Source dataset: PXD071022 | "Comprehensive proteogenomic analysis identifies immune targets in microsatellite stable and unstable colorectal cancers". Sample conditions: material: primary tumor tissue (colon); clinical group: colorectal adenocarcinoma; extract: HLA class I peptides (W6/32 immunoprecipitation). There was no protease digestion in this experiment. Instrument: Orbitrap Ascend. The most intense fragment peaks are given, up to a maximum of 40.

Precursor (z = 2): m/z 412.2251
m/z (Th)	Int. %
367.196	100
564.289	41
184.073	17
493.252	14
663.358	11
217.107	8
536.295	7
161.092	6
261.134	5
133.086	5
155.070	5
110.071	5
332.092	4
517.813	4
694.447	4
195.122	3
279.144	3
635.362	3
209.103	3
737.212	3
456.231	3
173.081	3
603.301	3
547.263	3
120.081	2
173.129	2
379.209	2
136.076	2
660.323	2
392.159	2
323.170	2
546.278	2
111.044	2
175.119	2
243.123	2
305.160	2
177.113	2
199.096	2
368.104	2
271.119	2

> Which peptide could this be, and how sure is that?
HAGLNAVAA (prob. 99%)

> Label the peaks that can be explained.
* 110.071 = Imm-H
* 161.092 = y2+
* 209.103 = b2+
* 379.209 = b4+
* 493.252 = b5+
* 536.295 = a6+
* 546.278 = b6-H2O+
* 547.263 = b6-NH3+
* 564.289 = b6+
* 635.362 = a7+
* 663.358 = b7+

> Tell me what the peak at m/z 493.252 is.
At m/z 493.252 the ion is b5+, which denotes the first 5 residues (HAGLN), charge 1+.

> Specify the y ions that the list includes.
y2.

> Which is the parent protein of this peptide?
Plasma membrane ascorbate-dependent reductase CYBRD1 (CYBRD1, Q53TN4), residues 86 to 94.

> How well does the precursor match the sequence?
m/z (calc) = 412.2247; error = +1.0 ppm.